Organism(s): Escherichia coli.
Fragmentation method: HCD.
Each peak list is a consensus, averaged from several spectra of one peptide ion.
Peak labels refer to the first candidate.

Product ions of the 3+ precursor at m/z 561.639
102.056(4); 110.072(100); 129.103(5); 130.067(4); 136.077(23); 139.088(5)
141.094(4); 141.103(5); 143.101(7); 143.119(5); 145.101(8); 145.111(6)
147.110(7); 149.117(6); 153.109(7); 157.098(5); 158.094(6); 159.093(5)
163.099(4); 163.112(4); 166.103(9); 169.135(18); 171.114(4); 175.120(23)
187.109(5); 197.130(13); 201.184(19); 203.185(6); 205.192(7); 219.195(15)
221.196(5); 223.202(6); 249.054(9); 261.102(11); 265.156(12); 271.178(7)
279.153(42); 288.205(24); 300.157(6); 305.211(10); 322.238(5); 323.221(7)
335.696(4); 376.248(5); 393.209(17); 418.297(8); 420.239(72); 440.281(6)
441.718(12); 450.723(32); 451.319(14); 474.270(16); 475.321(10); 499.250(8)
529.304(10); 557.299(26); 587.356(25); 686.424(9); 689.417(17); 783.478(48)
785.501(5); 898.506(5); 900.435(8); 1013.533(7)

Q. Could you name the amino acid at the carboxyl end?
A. R (arginine).

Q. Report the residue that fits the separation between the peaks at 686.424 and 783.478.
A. For a gap of 97.054, the match is proline (P), with residue mass 97.053.

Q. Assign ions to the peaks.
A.
  102.06 imm E
  110.07 imm H
  143.12 internal IG-CO
  158.09 y1-NH3
  169.14 internal PV-CO
  171.11 internal IG
  175.12 y1
  197.13 internal PV
  271.18 y2-NH3
  279.15 b2²⁺
  288.21 y2
  300.16 internal IGE
  305.21 intact tag
  335.70 b3²⁺
  393.21 b4²⁺
  420.24 b1
  441.72 b5-H2O²⁺
  450.72 b5²⁺
  474.27 y4
  499.25 b6²⁺
  529.30 a2
  557.30 b2
  587.36 y5
  686.42 y6
  783.48 y7
  898.51 y8
  900.44 b5
  1013.53 y9

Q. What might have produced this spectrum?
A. [+304.2054]-DHLDDPVIGELR
Match probability: 99%

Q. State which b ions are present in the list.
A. b1, b2, b3, b4, b5 and b6.

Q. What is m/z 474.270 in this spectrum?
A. m/z 474.270 is labelled y4, which refers to the last 4 residues (GELR), charge 1+.

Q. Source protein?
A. NADH-quinone oxidoreductase subunit C/D (nuoC, P33599), residues 15 to 26.